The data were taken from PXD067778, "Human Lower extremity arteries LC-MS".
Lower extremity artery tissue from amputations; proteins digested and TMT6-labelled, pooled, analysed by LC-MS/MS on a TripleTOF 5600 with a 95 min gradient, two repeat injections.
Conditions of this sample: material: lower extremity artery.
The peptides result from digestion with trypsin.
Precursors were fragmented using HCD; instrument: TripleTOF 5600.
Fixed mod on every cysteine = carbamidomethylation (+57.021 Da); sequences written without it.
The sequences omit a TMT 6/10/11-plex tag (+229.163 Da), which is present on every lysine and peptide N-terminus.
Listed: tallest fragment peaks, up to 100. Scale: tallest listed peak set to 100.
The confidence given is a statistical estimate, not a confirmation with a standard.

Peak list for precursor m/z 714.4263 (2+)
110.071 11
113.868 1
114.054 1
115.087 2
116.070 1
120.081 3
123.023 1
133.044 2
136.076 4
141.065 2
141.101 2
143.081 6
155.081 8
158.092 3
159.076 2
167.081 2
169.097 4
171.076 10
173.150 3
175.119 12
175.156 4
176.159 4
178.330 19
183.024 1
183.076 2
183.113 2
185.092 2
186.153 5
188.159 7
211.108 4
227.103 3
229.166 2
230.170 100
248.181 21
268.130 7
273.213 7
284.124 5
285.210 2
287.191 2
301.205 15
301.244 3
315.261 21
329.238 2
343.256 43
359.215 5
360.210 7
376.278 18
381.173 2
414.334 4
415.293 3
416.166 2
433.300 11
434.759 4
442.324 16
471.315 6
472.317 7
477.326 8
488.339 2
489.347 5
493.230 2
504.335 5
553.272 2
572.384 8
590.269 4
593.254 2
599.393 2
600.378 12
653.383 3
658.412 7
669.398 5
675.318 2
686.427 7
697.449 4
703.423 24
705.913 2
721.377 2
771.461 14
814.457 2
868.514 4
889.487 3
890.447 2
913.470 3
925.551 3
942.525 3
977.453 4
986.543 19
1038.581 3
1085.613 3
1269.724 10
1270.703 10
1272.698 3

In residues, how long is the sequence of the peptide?
It contains 9 residues.

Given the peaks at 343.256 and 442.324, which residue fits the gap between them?
The spacing comes out at 99.068. That corresponds to valine (V), residue mass 99.068.

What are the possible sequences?
LVPGEPETK (confidence 90%)

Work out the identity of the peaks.
230.170 whole tag, 284.124 internal PGE, 315.261 a1, 343.256 b1, 376.278 y1, 414.334 a2, 442.324 b2, 477.326 y2, 703.423 y4, 705.913 p-17^2, 814.457 y5-18, 889.487 y6, 986.543 y7, 1085.613 y8

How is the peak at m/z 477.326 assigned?
The ion y2 accounts for m/z 477.326: the last 2 residues (TK), charge 1+.

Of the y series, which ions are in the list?
y1, y2, y4, y6, y7 and y8.